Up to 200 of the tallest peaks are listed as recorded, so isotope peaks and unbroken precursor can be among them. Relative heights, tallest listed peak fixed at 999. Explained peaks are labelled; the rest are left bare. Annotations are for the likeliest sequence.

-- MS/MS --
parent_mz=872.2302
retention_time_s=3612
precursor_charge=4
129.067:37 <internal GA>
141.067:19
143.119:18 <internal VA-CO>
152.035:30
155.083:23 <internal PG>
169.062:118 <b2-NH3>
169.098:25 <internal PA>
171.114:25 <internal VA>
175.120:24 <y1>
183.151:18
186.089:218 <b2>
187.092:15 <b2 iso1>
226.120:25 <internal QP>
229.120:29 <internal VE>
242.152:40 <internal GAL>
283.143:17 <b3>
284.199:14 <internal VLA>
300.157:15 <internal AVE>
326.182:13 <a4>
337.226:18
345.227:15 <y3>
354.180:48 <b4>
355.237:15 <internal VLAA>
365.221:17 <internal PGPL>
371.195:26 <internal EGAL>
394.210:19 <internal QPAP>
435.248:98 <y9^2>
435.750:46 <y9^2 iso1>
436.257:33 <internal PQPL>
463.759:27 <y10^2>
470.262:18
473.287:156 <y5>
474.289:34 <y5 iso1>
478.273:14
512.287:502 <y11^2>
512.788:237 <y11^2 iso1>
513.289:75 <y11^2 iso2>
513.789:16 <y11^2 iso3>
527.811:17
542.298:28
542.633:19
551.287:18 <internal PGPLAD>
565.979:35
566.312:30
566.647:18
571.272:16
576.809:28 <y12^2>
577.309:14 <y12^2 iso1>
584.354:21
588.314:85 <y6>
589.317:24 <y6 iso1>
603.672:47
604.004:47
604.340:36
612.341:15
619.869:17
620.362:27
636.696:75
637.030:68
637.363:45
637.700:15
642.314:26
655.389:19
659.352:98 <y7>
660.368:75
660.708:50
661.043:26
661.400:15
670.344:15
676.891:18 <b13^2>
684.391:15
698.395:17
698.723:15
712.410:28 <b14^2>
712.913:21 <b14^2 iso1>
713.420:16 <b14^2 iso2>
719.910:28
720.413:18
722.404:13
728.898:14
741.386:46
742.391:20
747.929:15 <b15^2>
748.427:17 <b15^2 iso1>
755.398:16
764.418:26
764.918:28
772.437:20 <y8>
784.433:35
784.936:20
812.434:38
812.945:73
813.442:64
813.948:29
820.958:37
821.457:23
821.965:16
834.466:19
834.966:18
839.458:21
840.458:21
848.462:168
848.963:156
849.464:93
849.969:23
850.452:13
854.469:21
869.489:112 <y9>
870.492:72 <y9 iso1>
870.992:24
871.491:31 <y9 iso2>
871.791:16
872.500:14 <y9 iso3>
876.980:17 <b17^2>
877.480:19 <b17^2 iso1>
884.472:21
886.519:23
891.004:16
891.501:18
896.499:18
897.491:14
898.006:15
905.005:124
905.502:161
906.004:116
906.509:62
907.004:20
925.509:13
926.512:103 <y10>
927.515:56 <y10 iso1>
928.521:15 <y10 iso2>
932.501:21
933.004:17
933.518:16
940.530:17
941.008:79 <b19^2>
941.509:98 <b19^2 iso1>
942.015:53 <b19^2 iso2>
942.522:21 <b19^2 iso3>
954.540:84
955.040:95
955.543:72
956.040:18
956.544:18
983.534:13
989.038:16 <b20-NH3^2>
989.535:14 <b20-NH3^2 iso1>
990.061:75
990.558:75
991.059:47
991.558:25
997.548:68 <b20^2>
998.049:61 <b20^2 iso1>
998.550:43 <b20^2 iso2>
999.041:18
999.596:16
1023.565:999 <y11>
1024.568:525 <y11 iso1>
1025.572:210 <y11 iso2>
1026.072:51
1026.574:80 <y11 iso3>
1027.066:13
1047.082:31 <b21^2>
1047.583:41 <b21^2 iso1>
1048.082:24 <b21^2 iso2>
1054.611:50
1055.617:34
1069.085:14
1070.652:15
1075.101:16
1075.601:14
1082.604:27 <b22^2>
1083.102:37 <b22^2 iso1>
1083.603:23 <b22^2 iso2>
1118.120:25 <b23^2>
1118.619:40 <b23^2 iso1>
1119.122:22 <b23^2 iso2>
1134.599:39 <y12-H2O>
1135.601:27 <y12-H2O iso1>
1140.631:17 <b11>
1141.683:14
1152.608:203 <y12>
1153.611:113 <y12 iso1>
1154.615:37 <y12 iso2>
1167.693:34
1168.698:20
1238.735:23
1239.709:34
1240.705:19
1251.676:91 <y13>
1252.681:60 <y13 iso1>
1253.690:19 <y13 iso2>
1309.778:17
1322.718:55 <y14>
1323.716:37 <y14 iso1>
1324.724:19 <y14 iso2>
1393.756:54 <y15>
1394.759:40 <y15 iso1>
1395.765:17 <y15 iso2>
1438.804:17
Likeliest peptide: GQPAPQPLHTLVLAAEEGALVAAVEPGPLADGAAVR (prob. 99%)
Mods: none
Monoisotopic mass: 3484.8678 Da
Share of listed intensity explained: 62%
Cleavages seen: 23 of 35
Organism: Homo sapiens
Neutral mass: 3484.892 Da

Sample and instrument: Taxon: Homo sapiens. The digesting enzyme was trypsin. Ion dissociation was performed by HCD.